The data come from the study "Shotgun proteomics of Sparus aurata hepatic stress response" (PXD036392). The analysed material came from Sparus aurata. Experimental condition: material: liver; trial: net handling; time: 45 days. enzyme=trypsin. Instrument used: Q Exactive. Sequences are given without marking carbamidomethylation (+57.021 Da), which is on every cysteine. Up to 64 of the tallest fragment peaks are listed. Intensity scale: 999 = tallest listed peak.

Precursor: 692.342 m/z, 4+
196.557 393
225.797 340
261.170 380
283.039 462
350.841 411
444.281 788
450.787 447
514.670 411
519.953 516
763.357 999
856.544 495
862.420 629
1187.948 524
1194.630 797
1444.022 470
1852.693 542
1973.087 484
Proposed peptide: MRQFEAVYGNQFTPCQLLLDHAK
Match probability: 60%
Precursor neutral mass: 2765.339 Da
Labelled peaks: 1194.63 y10; 763.36 b6; 862.42 b7